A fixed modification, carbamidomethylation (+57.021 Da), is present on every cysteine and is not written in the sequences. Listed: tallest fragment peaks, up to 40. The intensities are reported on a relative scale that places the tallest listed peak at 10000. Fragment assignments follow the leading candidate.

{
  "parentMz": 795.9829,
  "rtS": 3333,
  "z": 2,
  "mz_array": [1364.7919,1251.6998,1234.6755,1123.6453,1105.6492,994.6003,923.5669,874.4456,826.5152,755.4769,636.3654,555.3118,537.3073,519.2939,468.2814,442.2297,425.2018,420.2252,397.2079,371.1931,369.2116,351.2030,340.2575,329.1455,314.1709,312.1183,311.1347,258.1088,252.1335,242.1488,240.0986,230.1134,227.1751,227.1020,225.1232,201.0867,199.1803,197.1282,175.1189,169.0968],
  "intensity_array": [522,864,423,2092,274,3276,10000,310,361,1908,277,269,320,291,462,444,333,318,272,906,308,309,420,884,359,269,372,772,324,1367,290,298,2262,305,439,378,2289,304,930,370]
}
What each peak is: 175.1189 (y1) | 755.4769 (y7) | 826.5152 (y8) | 923.5669 (y9) | 994.6003 (y10) | 1123.6453 (y11) | 1251.6998 (y12) | 1364.7919 (y13) | 227.1751 (b2) | 340.2575 (b3) | 1234.6755 (y12-NH3) | 199.1803 (a2) | 169.0968 (internal-AP) | 201.0867 (internal-EA) | 230.1134 (internal-QE-CO) | 240.0986 (internal-QE-H2O) | 242.1488 (internal-LQ) | 258.1088 (internal-QE) | 311.1347 (internal-QEA-H2O) | 329.1455 (internal-QEA) | 369.2116 (internal-PATV) | 371.1931 (internal-LQE) | 442.2297 (internal-LQEA) | 468.2814 (internal-PATVV)
Leading candidate: IILQEAPAPATVVIR
Posterior probability: 99%
Molecular formula: C73H127N19O20 | Calculated monoisotopic mass: 1589.9505 Da | Explained intensity: 87% | Bonds covered: 8 of 14 | Source protein: Nipped-B-like protein B (MMYC01_201110, A0A175WEI0) | Position in protein: 271-285 | Protein's organism: Madurella mycetomatis | Order not shown by the fragments: P9-I14

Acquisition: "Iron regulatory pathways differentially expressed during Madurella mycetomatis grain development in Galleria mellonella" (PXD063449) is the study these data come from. The sample comes from Madurella mycetomatis. The sample: strain: MM55; material: mycelia; treatment: iron limitation; time: 7 days; medium: iron-deplete yeast nitrogen base with glucose and glutamine, pH 6.5; extract: SDS lysate, FASP tryptic digest. Digestion of the proteins employed trypsin. Fragmentation: HCD; instrument: Q Exactive.